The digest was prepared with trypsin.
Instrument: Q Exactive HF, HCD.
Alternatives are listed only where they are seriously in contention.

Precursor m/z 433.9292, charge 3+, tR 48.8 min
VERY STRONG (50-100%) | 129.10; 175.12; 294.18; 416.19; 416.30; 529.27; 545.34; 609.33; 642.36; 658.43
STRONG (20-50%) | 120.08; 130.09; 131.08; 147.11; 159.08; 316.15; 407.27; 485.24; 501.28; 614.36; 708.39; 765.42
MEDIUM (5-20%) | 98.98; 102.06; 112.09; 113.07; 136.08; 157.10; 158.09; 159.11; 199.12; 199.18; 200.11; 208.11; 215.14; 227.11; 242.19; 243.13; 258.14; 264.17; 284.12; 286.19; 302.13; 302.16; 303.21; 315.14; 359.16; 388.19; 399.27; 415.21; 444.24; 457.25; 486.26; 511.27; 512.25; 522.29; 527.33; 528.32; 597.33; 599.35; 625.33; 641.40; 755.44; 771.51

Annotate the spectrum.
{"175.12": "y1", "303.21": "y2", "416.30": "y3", "545.34": "y4", "658.43": "y5", "771.51": "y6", "200.11": "b1", "315.14": "b2", "416.19": "b3", "529.27": "b4", "642.36": "b5", "755.44": "b6", "158.09": "y1-NH3", "286.19": "y2-NH3", "399.27": "y3-NH3", "527.33": "y4-H2O", "528.32": "y4-NH3", "264.17": "y4-H2O++", "641.40": "y5-NH3", "511.27": "b4-H2O", "512.25": "b4-NH3", "625.33": "b5-NH3", "388.19": "a3", "501.28": "a4", "614.36": "a5", "215.14": "internal TL", "242.19": "internal LK", "243.13": "internal LE", "102.06": "imm. E", "112.09": "imm. R-NH3"}

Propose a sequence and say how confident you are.
(carb)-RDTLLLELKR (0.90)

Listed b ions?
b1, b2, b3, b4, b5 and b6.